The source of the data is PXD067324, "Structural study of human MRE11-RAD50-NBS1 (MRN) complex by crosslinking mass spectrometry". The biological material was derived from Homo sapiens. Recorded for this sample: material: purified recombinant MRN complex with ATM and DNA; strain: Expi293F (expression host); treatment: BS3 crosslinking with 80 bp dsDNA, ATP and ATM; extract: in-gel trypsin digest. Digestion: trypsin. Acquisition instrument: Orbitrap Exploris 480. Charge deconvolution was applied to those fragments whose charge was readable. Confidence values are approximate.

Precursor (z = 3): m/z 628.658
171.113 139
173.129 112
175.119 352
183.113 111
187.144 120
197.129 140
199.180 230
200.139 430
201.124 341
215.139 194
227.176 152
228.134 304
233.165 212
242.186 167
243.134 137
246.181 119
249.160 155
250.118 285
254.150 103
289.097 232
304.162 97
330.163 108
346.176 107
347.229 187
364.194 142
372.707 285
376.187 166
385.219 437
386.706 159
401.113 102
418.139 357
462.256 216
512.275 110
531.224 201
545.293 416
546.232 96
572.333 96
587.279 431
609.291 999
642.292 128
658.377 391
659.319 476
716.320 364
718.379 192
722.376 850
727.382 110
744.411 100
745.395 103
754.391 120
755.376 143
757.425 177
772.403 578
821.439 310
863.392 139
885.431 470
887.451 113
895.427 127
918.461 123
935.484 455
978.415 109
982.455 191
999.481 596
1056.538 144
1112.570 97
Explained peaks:
242.186	b2
246.181	y2
330.163	b5++
347.229	y3
386.706	b6++
418.139	internal C(cam)QE
462.256	y4
531.224	internal C(cam)QEL
545.293	y5-CH4SO
546.232	internal KC(cam)QE
609.291	y5
642.292	b5-NH3
658.377	y6-CH4SO
659.319	b5
722.376	y6
744.411	a6
754.391	b6-H2O
755.376	b6-NH3
772.403	b6
821.439	y7-CH4SO
885.431	y7
935.484	y8-CH4SO
982.455	y8-NH3
999.481	y8
1112.570	y9
Ranking:
1. LKC(cam)QELLNYIM(ox)DTVK, 99%
Theoretical neutral mass: 1882.9533 Da | Explained intensity: 52% | Bonds covered: 10 of 14 | Precursor neutral mass: 1882.952 Da